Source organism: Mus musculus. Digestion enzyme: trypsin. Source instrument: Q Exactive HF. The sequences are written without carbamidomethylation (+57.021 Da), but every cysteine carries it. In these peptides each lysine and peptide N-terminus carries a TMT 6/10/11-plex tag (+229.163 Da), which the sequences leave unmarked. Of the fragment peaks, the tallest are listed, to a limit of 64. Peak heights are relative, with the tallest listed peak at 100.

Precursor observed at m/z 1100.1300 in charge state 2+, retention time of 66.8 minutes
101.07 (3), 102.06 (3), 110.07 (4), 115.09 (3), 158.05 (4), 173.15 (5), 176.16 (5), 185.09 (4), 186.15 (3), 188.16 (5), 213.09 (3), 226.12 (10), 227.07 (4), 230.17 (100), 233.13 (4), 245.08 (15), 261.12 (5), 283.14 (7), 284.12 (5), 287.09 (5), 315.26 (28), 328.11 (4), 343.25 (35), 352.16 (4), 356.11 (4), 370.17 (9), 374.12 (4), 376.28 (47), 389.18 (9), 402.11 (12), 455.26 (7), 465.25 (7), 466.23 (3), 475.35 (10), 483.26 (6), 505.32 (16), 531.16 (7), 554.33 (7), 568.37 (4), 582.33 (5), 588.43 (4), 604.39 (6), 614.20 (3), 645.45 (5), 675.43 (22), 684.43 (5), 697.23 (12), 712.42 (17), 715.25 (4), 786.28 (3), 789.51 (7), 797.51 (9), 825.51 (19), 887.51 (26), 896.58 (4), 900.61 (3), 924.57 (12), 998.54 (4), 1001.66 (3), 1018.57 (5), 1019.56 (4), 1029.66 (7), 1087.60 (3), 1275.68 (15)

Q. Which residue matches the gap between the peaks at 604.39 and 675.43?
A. The interval measures 71.04 and matches alanine (A), residue mass 71.04.

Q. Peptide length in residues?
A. Its length is 16 residues.

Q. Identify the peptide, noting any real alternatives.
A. LPQGSLVPYQPDAVEK
Conf.: almost certain

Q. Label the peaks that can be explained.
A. imm(Q) at 101.07, imm(E) at 102.06, int(PD-28) at 185.09, int(PD) at 213.09, int(PQ) at 226.12, whole tag at 230.17, int(PY-28) at 233.13, int(PY) at 261.12, int(PQG) at 283.14, int(PDA) at 284.12, a(1) at 315.26, b(1) at 343.25, int(PQGS) at 370.17, y(1) at 376.28, int(PYQ) at 389.18, int(PQGSL) at 483.26, y(2) at 505.32, b(3) at 568.37, int(PQGSLV) at 582.33, y(3) at 604.39, y(4) at 675.43, a(5) at 684.43, b(5) at 712.42, a(6) at 797.51, b(6) at 825.51, y(6) at 887.51, a(7) at 896.58, b(7) at 924.57, y(7)-17 at 998.54, y(9) at 1275.68

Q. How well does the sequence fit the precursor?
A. Theory gives m/z 1100.1249; the error is then +4.6 ppm.

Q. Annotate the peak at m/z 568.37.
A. The ion b(3) gives the peak at m/z 568.37; it corresponds to the first 3 residues (LPQ), charge 1+.

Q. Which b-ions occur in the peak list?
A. b1, b3, b5, b6 and b7.